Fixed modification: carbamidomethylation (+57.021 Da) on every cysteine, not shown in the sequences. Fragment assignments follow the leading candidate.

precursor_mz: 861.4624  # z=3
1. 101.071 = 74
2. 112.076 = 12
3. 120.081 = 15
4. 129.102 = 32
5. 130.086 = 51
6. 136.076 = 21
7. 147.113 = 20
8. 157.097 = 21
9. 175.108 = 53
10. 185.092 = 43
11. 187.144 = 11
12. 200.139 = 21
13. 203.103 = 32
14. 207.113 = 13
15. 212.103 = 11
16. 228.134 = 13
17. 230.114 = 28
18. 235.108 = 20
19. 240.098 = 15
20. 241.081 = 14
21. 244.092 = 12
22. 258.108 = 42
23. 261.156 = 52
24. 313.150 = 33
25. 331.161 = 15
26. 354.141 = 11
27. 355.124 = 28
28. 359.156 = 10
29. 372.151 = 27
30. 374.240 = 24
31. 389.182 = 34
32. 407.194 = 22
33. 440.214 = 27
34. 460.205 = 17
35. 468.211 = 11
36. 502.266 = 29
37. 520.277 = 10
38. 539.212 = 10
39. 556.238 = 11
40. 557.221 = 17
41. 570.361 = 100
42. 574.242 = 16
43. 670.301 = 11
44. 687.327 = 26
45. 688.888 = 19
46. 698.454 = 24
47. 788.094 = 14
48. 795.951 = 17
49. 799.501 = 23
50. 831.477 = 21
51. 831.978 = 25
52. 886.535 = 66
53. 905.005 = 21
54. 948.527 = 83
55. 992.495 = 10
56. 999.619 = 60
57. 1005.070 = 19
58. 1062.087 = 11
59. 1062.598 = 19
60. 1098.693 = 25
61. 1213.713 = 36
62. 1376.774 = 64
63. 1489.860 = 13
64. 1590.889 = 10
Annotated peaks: {"147.113": "y1 +K", "261.156": "y2 +N", "374.240": "y3 +L", "570.361": "y5 +PV", "698.454": "y6 +K", "799.501": "y7 +T", "886.535": "y8 +S", "999.619": "y9 +L", "1098.693": "y10 +V", "1213.713": "y11 +D", "1376.774": "y12 +Y", "688.888": "y12^2", "1489.860": "y13 +I", "795.951": "y14^2 +T", "831.477": "y15^2 +A", "905.005": "y16^2 +F", "948.527": "y17^2 +S", "1005.070": "y18^2 +I", "1062.087": "y19^2 +N", "203.103": "b2 +TT", "331.161": "b3 +Q", "460.205": "b4 +E", "574.242": "b5 +N", "687.327": "b6 +I", "129.102": "y1-H2O", "130.086": "y1-NH3", "185.092": "b2-H2O", "313.150": "b3-H2O", "556.238": "b5-H2O", "557.221": "b5-NH3", "670.301": "b6-NH3", "175.108": "a2", "200.139": "int. NI-CO", "207.113": "int. SF-CO", "212.103": "int. TQ-H2O", "228.134": "int. NI", "230.114": "int. TQ", "235.108": "int. SF", "240.098": "int. QE-H2O", "244.092": "int. EN", "258.108": "int. QE", "354.141": "int. QEN-H2O", "359.156": "int. TQE", "372.151": "int. QEN", "407.194": "int. SFAT", "101.071": "immonium Q", "120.081": "immonium F", "136.076": "immonium Y", "831.978": "y15^2+i", "1062.598": "y19^2+i"}
Best candidate: TTQENISFATIYDVLSTKPVLNK
Chance of being right: 99%
Mods: none
Matched intensity: 86%
Source protein: Acid ceramidase (ASAH1, A0ABI7WUS1)
Location: 378-400
Taxon: Felis catus
Neutral mass: 2581.365 Da
Order not shown by the fragments: P19-V20

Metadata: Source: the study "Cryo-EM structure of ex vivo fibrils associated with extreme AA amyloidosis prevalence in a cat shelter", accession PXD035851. Taxonomy: Felis catus. Recorded for this sample: strain: domestic short hair; material: kidney; health: AA amyloidosis with renal failure; setting: animal shelter. Protein digestion was performed with trypsin. Fragmentation by HCD; spectra measured on Q Exactive.